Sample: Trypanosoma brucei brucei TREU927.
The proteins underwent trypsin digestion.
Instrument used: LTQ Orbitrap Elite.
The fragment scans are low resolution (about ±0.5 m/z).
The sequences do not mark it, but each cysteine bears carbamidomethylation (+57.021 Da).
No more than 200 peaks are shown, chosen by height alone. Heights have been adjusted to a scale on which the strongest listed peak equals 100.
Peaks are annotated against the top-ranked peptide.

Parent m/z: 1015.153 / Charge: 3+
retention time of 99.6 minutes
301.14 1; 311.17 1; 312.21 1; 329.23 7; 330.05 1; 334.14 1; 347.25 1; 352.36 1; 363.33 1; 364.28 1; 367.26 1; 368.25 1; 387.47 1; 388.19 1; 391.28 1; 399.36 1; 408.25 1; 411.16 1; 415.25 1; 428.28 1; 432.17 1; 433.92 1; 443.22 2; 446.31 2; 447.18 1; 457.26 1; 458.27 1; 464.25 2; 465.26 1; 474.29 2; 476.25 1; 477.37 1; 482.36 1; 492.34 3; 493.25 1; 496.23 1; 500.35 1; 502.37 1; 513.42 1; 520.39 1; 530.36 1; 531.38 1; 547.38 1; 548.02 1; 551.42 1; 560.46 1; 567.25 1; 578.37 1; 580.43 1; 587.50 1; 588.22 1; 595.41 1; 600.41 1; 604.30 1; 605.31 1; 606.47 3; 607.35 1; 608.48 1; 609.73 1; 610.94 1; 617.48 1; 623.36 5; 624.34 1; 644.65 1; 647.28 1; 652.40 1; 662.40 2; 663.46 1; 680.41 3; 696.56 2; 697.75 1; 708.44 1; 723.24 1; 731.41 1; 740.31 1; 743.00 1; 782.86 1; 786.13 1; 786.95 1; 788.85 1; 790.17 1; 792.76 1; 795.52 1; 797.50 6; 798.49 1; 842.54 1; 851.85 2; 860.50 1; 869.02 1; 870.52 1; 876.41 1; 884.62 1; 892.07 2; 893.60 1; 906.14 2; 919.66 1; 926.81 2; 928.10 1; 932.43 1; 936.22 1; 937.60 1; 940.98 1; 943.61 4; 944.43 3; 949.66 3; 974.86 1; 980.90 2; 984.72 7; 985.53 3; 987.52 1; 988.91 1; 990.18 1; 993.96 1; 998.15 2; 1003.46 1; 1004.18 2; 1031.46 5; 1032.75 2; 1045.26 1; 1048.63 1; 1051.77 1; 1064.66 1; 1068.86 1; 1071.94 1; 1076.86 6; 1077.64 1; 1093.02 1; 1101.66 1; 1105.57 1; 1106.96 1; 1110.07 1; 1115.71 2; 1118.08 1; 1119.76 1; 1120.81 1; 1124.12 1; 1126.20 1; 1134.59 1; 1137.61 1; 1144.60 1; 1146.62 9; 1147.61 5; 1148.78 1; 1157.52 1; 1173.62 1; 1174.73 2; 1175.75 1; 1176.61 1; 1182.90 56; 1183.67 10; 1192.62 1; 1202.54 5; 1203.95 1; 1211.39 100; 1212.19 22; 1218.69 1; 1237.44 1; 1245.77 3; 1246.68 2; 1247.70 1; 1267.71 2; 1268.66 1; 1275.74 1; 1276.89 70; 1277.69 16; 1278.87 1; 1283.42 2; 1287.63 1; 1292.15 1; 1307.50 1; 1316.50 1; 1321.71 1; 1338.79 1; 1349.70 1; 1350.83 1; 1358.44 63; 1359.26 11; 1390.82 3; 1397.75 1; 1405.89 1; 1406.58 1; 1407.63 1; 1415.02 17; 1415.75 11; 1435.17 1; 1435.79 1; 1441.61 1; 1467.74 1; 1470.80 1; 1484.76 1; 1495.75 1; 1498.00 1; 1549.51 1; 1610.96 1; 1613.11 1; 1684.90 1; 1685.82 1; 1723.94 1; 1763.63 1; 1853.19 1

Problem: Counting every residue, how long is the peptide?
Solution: Length: 27 residues.

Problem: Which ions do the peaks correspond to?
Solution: 797.50 y7 | 1031.46 y9 | 1146.62 y10 | 1245.77 y11 | 984.72 y17^2+ | 1076.86 y19^2+ | 1182.90 y21^2+ | 1211.39 y22^2+ | 1276.89 y23^2+ | 1358.44 y24^2+ | 1415.02 y25^2+ | 943.61 y25^3+ | 329.23 b3 | 492.34 b4 | 623.36 b5 | 680.41 b6 | 949.66 b17^2+ | 1174.73 b21^2+ | 1267.71 y23-18^2+ | 606.47 b5-17 | 662.40 b6-18 | 1415.75 b13-18 | 998.15 b18-18^2+ | 1390.82 b25-18^2+ | 493.25 b4 isotope | 607.35 b5-17 isotope | 624.34 b5 isotope | 663.46 b6-18 isotope | 798.49 y7 isotope | 1147.61 y10 isotope | 1246.68 y11 isotope

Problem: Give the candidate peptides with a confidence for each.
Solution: SQLYMGPDLADLEDHLVDSFTSYLSAR [99%]

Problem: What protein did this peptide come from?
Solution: p22 protein (Tb06.4M18.910, Q584R4), residues 167 to 193.

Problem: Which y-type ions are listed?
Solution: y7, y9, y10, y11, y17, y19, y21, y22, y23, y24 and y25.